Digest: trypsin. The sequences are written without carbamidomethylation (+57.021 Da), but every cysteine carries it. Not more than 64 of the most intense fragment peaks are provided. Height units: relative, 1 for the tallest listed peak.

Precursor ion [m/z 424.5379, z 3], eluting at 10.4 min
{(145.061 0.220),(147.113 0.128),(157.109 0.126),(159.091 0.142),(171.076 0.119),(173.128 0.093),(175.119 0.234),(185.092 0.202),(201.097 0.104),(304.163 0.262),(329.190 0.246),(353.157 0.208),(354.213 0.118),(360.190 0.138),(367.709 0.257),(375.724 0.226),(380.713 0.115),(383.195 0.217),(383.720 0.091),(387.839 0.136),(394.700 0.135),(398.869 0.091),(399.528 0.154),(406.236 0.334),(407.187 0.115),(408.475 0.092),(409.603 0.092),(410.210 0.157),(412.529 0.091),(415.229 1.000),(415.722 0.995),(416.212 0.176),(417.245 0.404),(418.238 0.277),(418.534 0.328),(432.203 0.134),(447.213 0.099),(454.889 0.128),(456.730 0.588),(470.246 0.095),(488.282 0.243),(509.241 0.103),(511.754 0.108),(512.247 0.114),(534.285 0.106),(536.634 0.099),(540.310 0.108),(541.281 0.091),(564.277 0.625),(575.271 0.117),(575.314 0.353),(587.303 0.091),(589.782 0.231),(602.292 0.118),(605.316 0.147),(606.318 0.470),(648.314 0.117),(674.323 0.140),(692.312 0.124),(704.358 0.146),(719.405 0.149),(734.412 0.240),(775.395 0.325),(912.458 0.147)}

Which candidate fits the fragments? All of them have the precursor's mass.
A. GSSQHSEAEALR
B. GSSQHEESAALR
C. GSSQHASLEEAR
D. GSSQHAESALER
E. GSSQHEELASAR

D fits best. Match counts for b and y ions: 7 for A, 6 for B, 7 for C, 11 for D and 6 for E.

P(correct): 0.99
Fragment annotation: {"145.061": "b2", "157.109": "y1-H2O", "175.119": "y1", "304.163": "y2", "353.157": "SQH internal", "417.245": "y3", "418.534": "p-H2O+++", "456.730": "y8++", "488.282": "y4", "511.754": "y9-H2O++", "512.247": "y9-NH3++", "564.277": "y10++", "575.314": "y5", "704.358": "y6", "775.395": "y7", "912.458": "y8"}